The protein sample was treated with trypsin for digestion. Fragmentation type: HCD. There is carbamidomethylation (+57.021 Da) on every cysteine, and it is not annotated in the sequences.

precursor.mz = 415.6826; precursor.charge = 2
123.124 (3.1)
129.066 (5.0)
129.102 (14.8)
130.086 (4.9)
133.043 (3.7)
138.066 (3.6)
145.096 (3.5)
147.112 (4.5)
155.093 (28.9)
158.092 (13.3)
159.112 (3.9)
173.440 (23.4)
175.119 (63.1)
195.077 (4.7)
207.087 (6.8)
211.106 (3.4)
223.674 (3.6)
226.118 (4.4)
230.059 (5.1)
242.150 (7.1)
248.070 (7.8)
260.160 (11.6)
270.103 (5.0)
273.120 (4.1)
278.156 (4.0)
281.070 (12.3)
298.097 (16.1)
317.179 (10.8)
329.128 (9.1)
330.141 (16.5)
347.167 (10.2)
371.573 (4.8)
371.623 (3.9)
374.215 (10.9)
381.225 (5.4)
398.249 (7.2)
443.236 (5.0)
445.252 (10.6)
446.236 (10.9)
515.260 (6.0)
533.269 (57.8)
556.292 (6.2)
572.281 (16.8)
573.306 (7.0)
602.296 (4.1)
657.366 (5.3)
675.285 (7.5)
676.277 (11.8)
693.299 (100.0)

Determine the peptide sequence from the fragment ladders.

For precursor m/z 415.6826 and charge 2+: neutral mass 829.351 Da.

For the y series, read from the C-terminus and start from water plus a proton (19.018):
y1 175.119: +156.101 = R
y3 347.167: +172.048 = a gap, perhaps D + G
y4 446.236: +99.069 = V
y5 533.269: +87.033 = S
y6 693.299: +160.030 = C(+57.02)
Mass difference, last y ion to MH+: 137.06 = H

Putting the steps together: HCSV[gap 172.048]R. This is not a full sequence.

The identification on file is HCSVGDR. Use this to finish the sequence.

The gap of 172.048 is GD, calculated 172.048.
The peptide's calculated mass is 829.350 Da.

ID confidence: 0.99
Ion assignments: 133.04 (immonium C(cam)), 158.09 (y1-NH3), 175.12 (y1), 230.06 (internal CS-H2O), 248.07 (internal CS), 270.10 (a2), 273.12 (y2-NH3), 298.10 (b2), 330.14 (y3-NH3), 347.17 (y3), 446.24 (y4), 515.26 (y5-H2O), 533.27 (y5), 675.29 (y6-H2O), 676.28 (y6-NH3), 693.30 (y6)